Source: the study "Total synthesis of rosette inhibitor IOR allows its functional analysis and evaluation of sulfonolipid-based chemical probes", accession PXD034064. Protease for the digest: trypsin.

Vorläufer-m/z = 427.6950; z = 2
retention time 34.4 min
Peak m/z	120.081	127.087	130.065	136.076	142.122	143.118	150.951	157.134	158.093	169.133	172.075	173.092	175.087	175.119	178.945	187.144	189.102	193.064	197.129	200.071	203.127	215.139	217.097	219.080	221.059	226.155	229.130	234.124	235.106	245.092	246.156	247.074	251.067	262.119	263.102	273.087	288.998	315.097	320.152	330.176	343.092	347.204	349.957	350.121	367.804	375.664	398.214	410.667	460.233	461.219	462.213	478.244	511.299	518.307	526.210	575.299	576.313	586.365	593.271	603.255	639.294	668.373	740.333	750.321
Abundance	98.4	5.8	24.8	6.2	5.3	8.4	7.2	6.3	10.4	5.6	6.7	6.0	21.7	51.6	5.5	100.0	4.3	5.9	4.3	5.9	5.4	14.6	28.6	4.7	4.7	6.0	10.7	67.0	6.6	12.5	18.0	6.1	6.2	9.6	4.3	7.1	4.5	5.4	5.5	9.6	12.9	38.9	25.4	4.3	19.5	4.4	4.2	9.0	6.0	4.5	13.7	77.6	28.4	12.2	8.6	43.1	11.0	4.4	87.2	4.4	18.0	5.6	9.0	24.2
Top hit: NFDMTAR - very high
Mods: none
Elemental formula: C35H55N11O12S
Calculated mass: 853.3752 Da
Share of listed intensity explained: 49%
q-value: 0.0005
Measured neutral mass: 853.375 Da
Stretches of unproven order: none
Annotation: imm. F (120.081) | y1-NH3 (158.093) | int. TA (173.092) | y1 (175.119) | int. DM-CO (219.080) | y2-NH3 (229.130) | a2 (234.124) | int. FD-CO (235.106) | b2-NH3 (245.092) | y2 (246.156) | int. DM (247.074) | b2 (262.119) | int. FD (263.102) | y3-NH3 (330.176) | y3 (347.204) | y4-H2O (460.233) | y4-NH3 (461.219) | y4 (478.244) | y5 (593.271) | y6 (740.333)